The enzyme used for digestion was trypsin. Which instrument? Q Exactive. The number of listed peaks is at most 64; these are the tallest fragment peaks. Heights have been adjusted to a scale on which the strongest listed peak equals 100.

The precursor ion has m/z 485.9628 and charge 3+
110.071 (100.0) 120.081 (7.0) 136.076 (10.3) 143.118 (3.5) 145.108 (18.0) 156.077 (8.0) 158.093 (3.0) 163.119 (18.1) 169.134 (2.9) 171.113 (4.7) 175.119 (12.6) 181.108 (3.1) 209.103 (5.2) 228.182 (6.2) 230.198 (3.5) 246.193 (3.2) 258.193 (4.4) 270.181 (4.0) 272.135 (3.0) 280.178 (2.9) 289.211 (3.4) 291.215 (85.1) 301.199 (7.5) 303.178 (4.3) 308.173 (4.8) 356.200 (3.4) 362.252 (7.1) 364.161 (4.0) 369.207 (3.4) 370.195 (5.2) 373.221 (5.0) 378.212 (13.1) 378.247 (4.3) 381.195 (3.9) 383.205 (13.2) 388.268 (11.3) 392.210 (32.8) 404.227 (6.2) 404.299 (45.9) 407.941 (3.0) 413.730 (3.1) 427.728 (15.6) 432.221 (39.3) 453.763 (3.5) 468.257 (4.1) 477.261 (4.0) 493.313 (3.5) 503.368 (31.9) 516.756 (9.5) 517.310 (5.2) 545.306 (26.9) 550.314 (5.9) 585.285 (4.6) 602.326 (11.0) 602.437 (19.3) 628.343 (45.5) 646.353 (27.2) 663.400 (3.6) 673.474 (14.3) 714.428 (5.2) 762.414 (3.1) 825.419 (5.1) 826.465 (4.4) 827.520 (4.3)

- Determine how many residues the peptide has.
  Peptide length = 11 residues.

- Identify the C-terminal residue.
  Lysine [K].

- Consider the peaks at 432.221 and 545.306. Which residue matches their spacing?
  For a gap of 113.085, the match is leucine or isoleucine (L/I), with residue mass 113.084.

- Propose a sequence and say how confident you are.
  [+144.1021]-GTEITHAVVIK[+144.1021] (confidence 0.99)

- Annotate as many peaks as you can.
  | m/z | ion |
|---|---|
| 291.215 | y1 |
| 404.299 | y2 |
| 503.368 | y3 |
| 602.437 | y4 |
| 673.474 | y5 |
| 303.178 | b2 |
| 432.221 | b3 |
| 545.306 | b4 |
| 646.353 | b5 |
| 392.210 | b6++ |
| 427.728 | b7++ |
| 477.261 | b8++ |
| 628.343 | b5-H2O |
| 383.205 | b6-H2O++ |
| 468.257 | b8-H2O++ |
| 404.227 | a3 |
| 517.310 | a4 |
| 143.118 | internal-AV-CO |
| 171.113 | internal-AV |
| 181.108 | internal-HA-CO |
| 209.103 | internal-HA |
| 270.181 | internal-AVV |
| 308.173 | internal-HAV |
| 110.071 | imm(H) |
| 145.108 | intact tag |

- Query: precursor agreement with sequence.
  The calculated value is m/z 485.9640, and the resulting error is -2.4 ppm.

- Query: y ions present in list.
  y1, y2, y3, y4 and y5.

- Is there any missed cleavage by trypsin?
  Zero.

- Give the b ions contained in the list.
  b2, b3, b4, b5, b6, b7 and b8.